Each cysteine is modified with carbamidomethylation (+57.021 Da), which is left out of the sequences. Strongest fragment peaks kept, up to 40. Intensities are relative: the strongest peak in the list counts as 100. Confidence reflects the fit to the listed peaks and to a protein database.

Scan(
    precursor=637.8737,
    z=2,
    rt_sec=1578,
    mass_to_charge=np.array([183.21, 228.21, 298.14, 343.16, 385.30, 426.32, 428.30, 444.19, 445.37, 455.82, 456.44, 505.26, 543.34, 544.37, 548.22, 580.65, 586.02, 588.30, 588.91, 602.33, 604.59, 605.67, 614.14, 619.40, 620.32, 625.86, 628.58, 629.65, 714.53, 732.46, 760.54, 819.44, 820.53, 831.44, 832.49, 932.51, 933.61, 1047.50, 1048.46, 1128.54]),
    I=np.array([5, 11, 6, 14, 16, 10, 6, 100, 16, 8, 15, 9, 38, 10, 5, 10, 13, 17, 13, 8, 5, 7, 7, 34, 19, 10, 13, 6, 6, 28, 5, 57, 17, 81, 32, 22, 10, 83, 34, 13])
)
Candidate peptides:
1) VKDLYLVPAEK, 99%
Modified residues: none
Chemical formula: C60H99N13O17
Monoisotopic mass: 1273.7282 Da
Matched intensity: 79%
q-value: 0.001
From protein: Eukaryotic translation initiation factor 3 subunit A (Tb07.2F2.320, Q57VK2)
Residues: 141-151
Measured neutral mass: 1273.733 Da
Fragment ions: 444.19 is y(4), 1047.50 is y(9), 831.44 is b(7), 819.44 is y(7), 543.34 is y(5), 619.40 is b(5), 1048.46 is y(9)+i, 832.49 is b(7)+i, 732.46 is b(6), 932.51 is y(8), 588.30 is y(10)^2, 820.53 is y(7)+i, 445.37 is y(4)+i, 343.16 is b(3), 1128.54 is b(10), 228.21 is b(2), 933.61 is y(8)+i, 544.37 is y(5)+i, 602.33 is b(5)-NH3, 455.82 is b(8)-H2O^2, 714.53 is b(6)-H2O, 428.30 is a(4)

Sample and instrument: Sample organism: Trypanosoma brucei. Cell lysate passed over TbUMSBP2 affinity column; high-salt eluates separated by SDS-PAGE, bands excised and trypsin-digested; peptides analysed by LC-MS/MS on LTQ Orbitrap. Sample details: material: cell lysate; treatment: affinity pull-down with TbUMSBP2 bait; extract: high-salt eluate, SDS-PAGE gel band, tryptic digest. The protease here was trypsin. Instrument: LTQ Orbitrap, CID. Fragment masses are of low resolution, good to about 0.5 m/z.